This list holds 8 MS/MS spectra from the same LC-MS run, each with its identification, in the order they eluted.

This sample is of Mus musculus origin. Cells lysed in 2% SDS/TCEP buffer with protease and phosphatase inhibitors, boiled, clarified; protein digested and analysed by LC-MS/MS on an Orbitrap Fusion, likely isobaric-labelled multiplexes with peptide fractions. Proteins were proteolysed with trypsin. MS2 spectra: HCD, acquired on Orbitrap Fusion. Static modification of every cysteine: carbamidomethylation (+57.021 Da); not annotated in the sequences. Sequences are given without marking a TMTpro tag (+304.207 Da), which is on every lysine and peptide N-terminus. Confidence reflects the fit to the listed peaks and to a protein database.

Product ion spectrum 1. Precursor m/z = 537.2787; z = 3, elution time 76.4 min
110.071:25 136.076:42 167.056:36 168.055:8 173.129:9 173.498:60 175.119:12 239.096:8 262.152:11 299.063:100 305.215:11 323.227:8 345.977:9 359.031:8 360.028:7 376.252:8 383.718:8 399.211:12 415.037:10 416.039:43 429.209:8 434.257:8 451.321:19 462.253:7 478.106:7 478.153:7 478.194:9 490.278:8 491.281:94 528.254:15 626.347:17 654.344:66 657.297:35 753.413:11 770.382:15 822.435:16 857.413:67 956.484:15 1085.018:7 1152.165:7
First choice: ADYVSLEEHSR
Confidence: firm
Not ruled out: nothing close
Elemental formula: C63[13C]7H109N17[15N]2O24 | Calculated mass: 1608.8068 Da | Organism: Mus musculus
Assignments: 175.119 = y_1, 262.152 = y_2, 399.211 = y_3, 528.254 = y_4, 657.297 = y_5, 770.382 = y_6, 857.413 = y_7, 429.209 = y_7(2+), 956.484 = y_8, 376.252 = b_1, 491.281 = b_2, 654.344 = b_3, 753.413 = b_4, 822.435 = b_5-18, 626.347 = a_3, 110.071 = imm. H, 136.076 = imm. Y, 305.215 = tag ion

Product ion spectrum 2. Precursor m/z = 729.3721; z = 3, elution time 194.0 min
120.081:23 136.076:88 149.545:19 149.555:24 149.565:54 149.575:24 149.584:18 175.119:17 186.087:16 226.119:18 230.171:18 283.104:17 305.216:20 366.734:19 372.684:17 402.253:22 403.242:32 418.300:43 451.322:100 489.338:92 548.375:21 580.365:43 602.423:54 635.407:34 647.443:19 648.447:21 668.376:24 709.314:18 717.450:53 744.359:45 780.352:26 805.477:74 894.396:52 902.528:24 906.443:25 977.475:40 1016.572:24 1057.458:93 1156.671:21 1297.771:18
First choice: LALDGQNIYNACCTLR
Confidence: firm
Not ruled out: nothing close
Elemental formula: C86[13C]7H153N25[15N]2O29S2 | Calculated mass: 2185.0944 Da | Organism: Mus musculus
Assignments: 175.119 = y_1, 709.314 = y_5, 780.352 = y_6, 894.396 = y_7, 1057.458 = y_8, 418.300 = b_1, 489.338 = b_2, 602.423 = b_3, 717.450 = b_4, 902.528 = b_6, 1016.572 = b_7, 186.087 = internal GQ, 136.076 = imm. Y, 305.216 = tag ion

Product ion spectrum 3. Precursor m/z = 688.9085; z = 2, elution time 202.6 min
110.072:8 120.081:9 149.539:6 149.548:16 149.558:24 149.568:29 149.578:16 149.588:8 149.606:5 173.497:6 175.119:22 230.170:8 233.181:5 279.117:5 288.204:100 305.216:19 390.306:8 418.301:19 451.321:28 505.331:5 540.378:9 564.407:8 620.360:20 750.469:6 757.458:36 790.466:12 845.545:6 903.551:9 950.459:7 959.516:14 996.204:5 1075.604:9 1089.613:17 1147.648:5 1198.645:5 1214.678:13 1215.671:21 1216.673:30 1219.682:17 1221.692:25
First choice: ISDIGLADLR
Confidence: firm
Not ruled out: nothing close
Elemental formula: C54[13C]7H106N14[15N]2O19 | Calculated mass: 1375.7996 Da | Organism: Mus musculus
Assignments: 175.119 = y_1, 288.204 = y_2, 757.458 = y_7, 959.516 = y_9, 418.301 = b_1, 505.331 = b_2, 620.360 = b_3, 790.466 = b_5, 903.551 = b_6, 1089.613 = b_8, 390.306 = a_1, 305.216 = tag ion

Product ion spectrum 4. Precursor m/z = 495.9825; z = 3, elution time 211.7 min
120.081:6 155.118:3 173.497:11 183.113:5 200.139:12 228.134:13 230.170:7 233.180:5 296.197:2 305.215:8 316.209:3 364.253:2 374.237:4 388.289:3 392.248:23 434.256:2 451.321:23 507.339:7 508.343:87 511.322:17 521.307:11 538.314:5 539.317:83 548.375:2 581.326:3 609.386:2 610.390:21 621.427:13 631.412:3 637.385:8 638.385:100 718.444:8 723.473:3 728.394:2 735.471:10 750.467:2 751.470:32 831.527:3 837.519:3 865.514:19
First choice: SFVLNLGK
Confidence: firm
Not ruled out: nothing close
Elemental formula: C57[13C]14H118N12[15N]4O17 | Calculated mass: 1484.9212 Da | Organism: Mus musculus
Assignments: 451.321 = y_1, 508.343 = y_2, 621.427 = y_3, 735.471 = y_4, 392.248 = b_1, 539.317 = b_2, 638.385 = b_3, 751.470 = b_4, 865.514 = b_5, 718.444 = y_4-17, 831.527 = y_5-17, 521.307 = b_2-18, 364.253 = a_1, 511.322 = a_2, 610.390 = a_3, 723.473 = a_4, 837.519 = a_5, 200.139 = internal LN-28, 228.134 = internal LN, 120.081 = imm. F, 305.215 = tag ion

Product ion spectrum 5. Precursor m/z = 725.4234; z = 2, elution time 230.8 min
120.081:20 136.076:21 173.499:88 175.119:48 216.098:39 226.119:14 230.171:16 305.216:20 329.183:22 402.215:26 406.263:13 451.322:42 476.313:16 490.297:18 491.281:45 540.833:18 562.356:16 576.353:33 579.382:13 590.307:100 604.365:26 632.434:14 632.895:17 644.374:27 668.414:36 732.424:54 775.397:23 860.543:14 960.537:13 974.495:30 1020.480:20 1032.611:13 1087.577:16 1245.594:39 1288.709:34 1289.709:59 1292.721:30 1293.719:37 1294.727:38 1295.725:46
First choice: TLLLDGNPFR
Confidence: good
Not ruled out: nothing close
Elemental formula: C60[13C]7H109N15[15N]2O18 | Calculated mass: 1448.8312 Da | Organism: Mus musculus
Assignments: 175.119 = y_1, 590.307 = y_5, 406.263 = b_1, 632.434 = b_3, 860.543 = b_5, 402.215 = y_3-17, 120.081 = imm. F, 305.216 = tag ion

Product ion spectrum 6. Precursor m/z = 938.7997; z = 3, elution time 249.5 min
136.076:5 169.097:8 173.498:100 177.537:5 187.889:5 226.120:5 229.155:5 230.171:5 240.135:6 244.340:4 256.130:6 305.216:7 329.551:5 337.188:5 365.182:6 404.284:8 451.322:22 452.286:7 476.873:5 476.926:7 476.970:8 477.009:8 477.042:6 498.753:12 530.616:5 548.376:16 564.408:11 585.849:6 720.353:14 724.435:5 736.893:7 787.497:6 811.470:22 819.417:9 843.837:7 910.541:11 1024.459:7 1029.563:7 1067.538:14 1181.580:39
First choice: FTEEQGANPCTSFMVSCLK
Confidence: good
Not ruled out: nothing close
Elemental formula: C109[13C]14H194N26[15N]4O38S3 | Calculated mass: 2813.3684 Da | Organism: Mus musculus
Assignments: 451.322 = y_1, 564.408 = y_2, 724.435 = y_3, 811.470 = y_4, 910.541 = y_5, 452.286 = b_1, 1067.538 = b_7, 1181.580 = b_8, 305.216 = tag ion

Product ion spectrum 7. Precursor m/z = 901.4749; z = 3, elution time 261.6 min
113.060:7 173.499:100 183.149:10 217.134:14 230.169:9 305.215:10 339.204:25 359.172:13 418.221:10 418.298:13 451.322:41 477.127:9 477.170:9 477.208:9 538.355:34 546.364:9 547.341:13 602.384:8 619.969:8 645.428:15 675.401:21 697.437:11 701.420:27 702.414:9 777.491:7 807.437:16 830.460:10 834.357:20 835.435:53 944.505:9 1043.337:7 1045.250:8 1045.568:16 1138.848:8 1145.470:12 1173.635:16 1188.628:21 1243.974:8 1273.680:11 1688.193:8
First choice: LEQCPLQLNNPFNEYSK
Confidence: firm
Not ruled out: nothing close
Elemental formula: C108[13C]14H190N26[15N]4O36S | Calculated mass: 2701.4031 Da | Organism: Mus musculus
Assignments: 451.322 = y_1, 538.355 = y_2, 701.420 = y_3, 830.460 = y_4, 944.505 = y_5, 1188.628 = y_7, 418.298 = b_1, 547.341 = b_2, 675.401 = b_3, 835.435 = b_4, 1045.568 = b_6, 1173.635 = b_7, 807.437 = a_4, 339.204 = internal PLQ, 359.172 = internal NPF, 305.215 = tag ion

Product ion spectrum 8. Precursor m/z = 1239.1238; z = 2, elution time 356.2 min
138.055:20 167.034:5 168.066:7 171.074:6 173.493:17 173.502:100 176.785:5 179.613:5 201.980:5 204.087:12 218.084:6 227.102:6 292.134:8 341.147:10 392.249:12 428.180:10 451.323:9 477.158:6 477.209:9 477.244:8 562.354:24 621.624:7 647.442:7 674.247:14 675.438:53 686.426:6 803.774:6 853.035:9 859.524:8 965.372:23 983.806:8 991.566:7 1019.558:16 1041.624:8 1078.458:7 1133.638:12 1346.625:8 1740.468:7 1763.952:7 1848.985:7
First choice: SLGLPSCIPGLLPENSMDCI
Confidence: good
Not ruled out: nothing close
Elemental formula: C100[13C]7H178N24[15N]2O34S3 | Calculated mass: 2476.2336 Da | Organism: Mus musculus
Assignments: 292.134 = y_2, 965.372 = y_8, 1078.458 = y_9, 392.249 = b_1, 562.354 = b_3, 675.438 = b_4, 859.524 = b_6, 1019.558 = b_7, 647.442 = a_4, 991.566 = a_7, 341.147 = internal PEN, 428.180 = internal PENS, 674.247 = internal PENSMD